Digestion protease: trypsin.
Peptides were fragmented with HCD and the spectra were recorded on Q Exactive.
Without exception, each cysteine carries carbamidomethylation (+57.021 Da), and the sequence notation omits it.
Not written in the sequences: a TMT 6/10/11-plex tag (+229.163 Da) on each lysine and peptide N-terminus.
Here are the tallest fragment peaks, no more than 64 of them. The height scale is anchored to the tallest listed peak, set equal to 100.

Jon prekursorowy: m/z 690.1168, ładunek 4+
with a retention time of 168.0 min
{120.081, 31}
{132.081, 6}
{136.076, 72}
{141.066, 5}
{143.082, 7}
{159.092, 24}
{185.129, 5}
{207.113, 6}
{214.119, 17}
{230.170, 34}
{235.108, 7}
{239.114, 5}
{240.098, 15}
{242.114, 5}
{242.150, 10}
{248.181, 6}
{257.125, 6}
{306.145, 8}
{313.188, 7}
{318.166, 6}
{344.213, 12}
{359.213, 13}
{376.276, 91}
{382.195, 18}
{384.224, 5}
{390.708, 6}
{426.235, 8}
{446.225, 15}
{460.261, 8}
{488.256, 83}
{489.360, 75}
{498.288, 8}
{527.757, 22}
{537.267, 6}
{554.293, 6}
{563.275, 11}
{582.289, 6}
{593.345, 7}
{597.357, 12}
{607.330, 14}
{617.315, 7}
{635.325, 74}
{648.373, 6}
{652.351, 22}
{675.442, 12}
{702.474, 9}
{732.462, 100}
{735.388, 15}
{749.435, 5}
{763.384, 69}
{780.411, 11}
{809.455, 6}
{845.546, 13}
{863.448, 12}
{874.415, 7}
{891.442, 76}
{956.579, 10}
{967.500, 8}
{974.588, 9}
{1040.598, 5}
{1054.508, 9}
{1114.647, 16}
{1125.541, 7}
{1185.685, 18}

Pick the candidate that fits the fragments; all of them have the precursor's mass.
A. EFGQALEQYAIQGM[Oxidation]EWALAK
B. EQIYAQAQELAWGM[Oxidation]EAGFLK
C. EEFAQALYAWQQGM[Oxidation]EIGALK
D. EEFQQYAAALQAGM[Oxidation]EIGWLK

EEFQQYAAALQAGM[Oxidation]EIGWLK, choice D. Matched b and y ions stand at 2 for A, 3 for B, 5 for C and 13 for D.

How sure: fairly confident
Marked peaks: 120.081 [F immonium], 136.076 [Y immonium], 143.082 [int(AA)], 159.092 [W immonium], 185.129 [int(AL)], 207.113 [int(YA-CO)], 214.119 [int(AAA)], 230.170 [whole tag], 235.108 [int(YA)], 242.150 [int(LQ)], 257.125 [int(QQ)], 306.145 [int(YAA)], 313.188 [int(ALQ)], 359.213 [b(1)], 376.276 [y(1)], 384.224 [int(AALQ)], 460.261 [a(2)], 488.256 [b(2)], 489.360 [y(2)], 607.330 [a(3)], 617.315 [b(3)-H2O], 635.325 [b(3)], 675.442 [y(3)], 732.462 [y(4)], 735.388 [a(4)], 763.384 [b(4)], 845.546 [y(5)], 863.448 [a(5)], 874.415 [b(5)-NH3], 891.442 [b(5)], 956.579 [y(6)-H2O], 974.588 [y(6)], 1054.508 [b(6)], 1114.647 [y(8)-CH4SO], 1125.541 [b(7)], 1185.685 [y(9)-CH4SO]